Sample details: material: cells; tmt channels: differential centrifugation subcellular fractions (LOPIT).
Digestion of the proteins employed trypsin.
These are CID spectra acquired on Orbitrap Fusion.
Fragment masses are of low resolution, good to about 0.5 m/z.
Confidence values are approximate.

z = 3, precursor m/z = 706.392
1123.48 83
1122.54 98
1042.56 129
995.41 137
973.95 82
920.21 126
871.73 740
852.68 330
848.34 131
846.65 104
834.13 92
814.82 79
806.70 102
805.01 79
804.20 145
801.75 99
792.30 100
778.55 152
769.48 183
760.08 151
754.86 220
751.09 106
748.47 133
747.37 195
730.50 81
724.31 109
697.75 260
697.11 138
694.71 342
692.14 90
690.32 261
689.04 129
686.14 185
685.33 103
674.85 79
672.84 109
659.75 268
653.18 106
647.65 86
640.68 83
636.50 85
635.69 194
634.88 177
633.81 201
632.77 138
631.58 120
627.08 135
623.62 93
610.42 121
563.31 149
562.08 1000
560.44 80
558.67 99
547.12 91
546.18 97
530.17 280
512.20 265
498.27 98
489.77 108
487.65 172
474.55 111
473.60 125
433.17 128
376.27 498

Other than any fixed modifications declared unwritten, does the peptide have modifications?
Reportable modification: yes; a TMT 6/10/11-plex tag on the N-terminus and a TMT 6/10/11-plex tag on K14.

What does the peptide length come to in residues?
The peptide is 14 residues long.

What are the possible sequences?
[TMT6plex]-LYFANGNIFTGQWK[TMT6plex] - 99%

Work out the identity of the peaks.
376.27  y1+
690.32  y3+
747.37  y4+
848.34  y5+
995.41  y6+
653.18  b3+
724.31  b4+
1122.54  b8+
778.55  b12++
871.73  b13++
562.08  y2+ or b8++
1123.48  b8+ isotope

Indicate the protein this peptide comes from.
Phosphatidylinositol-4-phosphate 5-kinase (PAPYR_9954, A0ABQ8U762), residues 327 to 340.

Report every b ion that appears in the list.
b3, b4, b8, b12 and b13.

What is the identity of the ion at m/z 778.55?
m/z 778.55 is labelled b12++, which refers to the first 12 residues (LYFANGNIFTGQ), charge 2+.